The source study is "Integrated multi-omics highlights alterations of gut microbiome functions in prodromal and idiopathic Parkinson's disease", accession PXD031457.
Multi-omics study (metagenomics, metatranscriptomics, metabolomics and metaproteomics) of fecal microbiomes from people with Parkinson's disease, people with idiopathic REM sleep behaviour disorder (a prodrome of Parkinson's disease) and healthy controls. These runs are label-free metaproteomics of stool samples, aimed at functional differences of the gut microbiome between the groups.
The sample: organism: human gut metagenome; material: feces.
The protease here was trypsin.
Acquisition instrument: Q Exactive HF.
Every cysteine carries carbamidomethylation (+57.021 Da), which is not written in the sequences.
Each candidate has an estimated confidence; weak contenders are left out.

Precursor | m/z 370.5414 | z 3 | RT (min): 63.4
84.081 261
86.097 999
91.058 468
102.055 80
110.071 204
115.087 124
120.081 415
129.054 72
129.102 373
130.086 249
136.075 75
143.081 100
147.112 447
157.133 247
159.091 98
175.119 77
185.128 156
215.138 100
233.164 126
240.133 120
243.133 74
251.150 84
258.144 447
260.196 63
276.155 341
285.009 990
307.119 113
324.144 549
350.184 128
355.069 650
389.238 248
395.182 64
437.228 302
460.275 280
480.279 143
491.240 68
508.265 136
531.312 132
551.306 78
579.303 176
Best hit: WHIAAAALEK
ID confidence: confident
Other possibilities: n/a
Mods: none
Theoretical neutral mass: 1108.6029 Da
Error: -0.5 ppm
Bond coverage: 8 of 9
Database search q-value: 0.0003
Neutral mass: 1108.602 Da
Order not shown by the fragments: W1-H2
Assignments: L/I immonium (86.097), b2 (324.144), y1 (147.112), y2-H2O (258.144), y1-H2O (129.102), y2 (276.155), b3 (437.228), y4 (460.275), K-NH3 immonium (84.081), y1-NH3 (130.086), y3 (389.238), IA-CO internal (157.133), H immonium (110.071), b5 (579.303), IA internal (185.128), b4 (508.265), y5 (531.312), AA-CO internal (115.087), AA internal (143.081), LE-CO internal (215.138), W immonium (159.091), HI internal (251.150), E immonium (102.055), a5 (551.306), LE internal (243.133)